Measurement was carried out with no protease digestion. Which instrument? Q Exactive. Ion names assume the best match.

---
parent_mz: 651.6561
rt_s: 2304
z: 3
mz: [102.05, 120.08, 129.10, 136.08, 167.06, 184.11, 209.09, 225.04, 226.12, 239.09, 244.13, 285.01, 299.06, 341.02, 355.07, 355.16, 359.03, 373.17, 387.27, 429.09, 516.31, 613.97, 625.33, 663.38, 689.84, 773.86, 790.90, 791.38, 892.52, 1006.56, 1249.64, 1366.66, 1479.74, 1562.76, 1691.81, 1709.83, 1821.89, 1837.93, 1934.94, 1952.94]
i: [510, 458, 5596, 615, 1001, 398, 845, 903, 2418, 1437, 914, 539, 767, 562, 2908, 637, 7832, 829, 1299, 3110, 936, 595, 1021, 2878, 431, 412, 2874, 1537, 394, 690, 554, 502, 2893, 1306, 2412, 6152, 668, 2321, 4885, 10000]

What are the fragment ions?
m/z 387.27: y3
m/z 516.31: y4
m/z 663.38: y5
m/z 892.52: y7
m/z 1006.56: y8
m/z 1249.64: y10
m/z 625.33: y10(2+)
m/z 689.84: y11(2+)
m/z 1479.74: y12
m/z 790.90: y13(2+)
m/z 1709.83: y14
m/z 1837.93: y15
m/z 244.13: b2
m/z 373.17: b3
m/z 1562.76: y13-18
m/z 1691.81: y14-18
m/z 226.12: b2-18
m/z 355.16: b3-18
m/z 1952.94: prec
m/z 102.05: immonium E
m/z 120.08: immonium F

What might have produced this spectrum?
DKETTENENTKFEVRL (99%)

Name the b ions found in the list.
b2 and b3.

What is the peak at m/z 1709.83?
Peak m/z 1709.83 -> y14: the last 14 residues (ETTENENTKFEVRL), charge 1+.

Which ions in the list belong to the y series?
y3, y4, y5, y7, y8, y10, y11, y12, y13, y14 and y15.

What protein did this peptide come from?
Secretogranin-1 (CHGB, P05060, Homo sapiens), residues 70 to 85.